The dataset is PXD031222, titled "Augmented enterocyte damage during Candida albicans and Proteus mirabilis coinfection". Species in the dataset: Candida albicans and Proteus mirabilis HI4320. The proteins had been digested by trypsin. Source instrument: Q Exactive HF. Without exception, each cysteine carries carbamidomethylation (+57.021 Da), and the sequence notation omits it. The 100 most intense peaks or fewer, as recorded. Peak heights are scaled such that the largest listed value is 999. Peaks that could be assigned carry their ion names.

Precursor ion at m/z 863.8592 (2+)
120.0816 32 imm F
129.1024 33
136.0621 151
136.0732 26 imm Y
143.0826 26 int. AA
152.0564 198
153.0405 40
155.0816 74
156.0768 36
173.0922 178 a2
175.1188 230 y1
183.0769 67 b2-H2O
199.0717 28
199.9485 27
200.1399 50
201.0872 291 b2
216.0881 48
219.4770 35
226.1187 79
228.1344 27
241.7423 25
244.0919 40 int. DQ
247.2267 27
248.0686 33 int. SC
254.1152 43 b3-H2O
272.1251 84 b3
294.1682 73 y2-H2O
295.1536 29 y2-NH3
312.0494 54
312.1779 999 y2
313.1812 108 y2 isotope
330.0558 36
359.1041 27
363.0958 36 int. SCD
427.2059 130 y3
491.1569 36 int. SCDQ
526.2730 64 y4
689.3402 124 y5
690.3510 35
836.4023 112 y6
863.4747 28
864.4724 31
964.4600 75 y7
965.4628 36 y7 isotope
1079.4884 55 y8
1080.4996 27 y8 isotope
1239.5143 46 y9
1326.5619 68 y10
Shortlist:
#1 EAAESCDQFYVN[Deamidated]HR: 99%
Modifications: deamidation on N12 | Precursor mass error: -0.8 ppm | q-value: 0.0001 | Protein's organism: Proteus mirabilis | Order not fixed by the main ion series: E1-A2